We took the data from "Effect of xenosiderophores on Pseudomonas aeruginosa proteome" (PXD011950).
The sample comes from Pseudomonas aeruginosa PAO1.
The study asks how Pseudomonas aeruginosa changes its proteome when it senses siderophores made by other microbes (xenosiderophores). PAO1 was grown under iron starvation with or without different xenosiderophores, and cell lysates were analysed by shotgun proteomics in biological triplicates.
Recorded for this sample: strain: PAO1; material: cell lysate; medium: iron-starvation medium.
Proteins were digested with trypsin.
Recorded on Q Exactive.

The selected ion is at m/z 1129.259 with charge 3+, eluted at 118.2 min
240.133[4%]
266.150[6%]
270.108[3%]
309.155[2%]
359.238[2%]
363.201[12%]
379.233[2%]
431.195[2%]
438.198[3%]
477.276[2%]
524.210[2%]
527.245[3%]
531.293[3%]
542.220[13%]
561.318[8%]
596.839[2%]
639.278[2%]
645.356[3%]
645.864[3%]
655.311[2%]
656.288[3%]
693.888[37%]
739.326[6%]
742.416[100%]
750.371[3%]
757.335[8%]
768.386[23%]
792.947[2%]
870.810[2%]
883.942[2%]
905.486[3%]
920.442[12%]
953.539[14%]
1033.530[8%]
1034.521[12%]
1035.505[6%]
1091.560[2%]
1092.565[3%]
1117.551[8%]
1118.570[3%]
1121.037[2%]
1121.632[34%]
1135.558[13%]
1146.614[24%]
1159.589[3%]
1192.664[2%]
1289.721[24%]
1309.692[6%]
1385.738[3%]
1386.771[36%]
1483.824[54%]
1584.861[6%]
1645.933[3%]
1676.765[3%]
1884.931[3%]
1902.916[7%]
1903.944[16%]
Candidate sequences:
- LLPGDGSQPPALPAASEAETPPPAPAPSPLAELAR | 90%
Bond coverage: 13 of 34
Observed mass: 3384.755 Da
Order not shown by the fragments: L2-Q8, P9-A11, P13-A15, S16-E19, P25-A26, P27-E32, L33-R35
What each peak is: [(240.133, "int(PAA)"), (266.150, "int(PPA)"), (270.108, "int(PGD)"), (359.238, "y3"), (363.201, "int(PPPA)"), (379.233, "int(PPAL)"), (477.276, "y9^2"), (527.245, "int(PAASEA)"), (531.293, "int(PPPAPA)"), (542.220, "int(PGDGSQ)"), (561.318, "y11^2"), (596.839, "y12^2"), (645.356, "y13^2"), (645.864, "y13^2 13C"), (693.888, "y14^2"), (742.416, "y15^2"), (750.371, "b8-H2O"), (768.386, "b8"), (792.947, "y16^2"), (953.539, "y9"), (1033.530, "b11"), (1091.560, "y34^3"), (1121.632, "y11"), (1146.614, "b12"), (1192.664, "y12"), (1289.721, "y13"), (1309.692, "y27^2"), (1385.738, "b15"), (1386.771, "y14"), (1483.824, "y15"), (1584.861, "y16"), (1884.931, "b20-H2O")]